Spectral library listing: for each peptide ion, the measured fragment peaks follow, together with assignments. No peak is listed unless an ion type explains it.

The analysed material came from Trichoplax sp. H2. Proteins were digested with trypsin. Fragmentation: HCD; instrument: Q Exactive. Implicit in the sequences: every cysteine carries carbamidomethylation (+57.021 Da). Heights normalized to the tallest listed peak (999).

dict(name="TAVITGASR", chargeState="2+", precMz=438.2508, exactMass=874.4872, peak_mz=np.array([72.081, 74.061, 86.097, 143.118, 145.097, 171.113, 173.092, 175.119, 185.165, 187.144, 197.128, 213.160, 215.139, 245.123, 254.149, 262.151, 272.160, 333.186, 343.203, 390.209, 474.234, 491.257, 604.340, 703.411]), height=np.array([874, 200, 751, 306, 822, 84, 999, 122, 287, 29, 19, 77, 167, 31, 31, 14, 310, 19, 15, 238, 22, 583, 319, 112]), assignment=["imm V", "a1", "imm L/I", "int AV-CO", "a2", "int AV", "b2", "y1", "int VI-CO", "int IT-CO", "int IT-H2O", "int VI", "int IT", "y2-NH3", "b3-H2O", "y2", "b3", "y3", "y7-H2O++", "y4", "y5-NH3", "y5", "y6", "y7"])
Posterior probability: 99%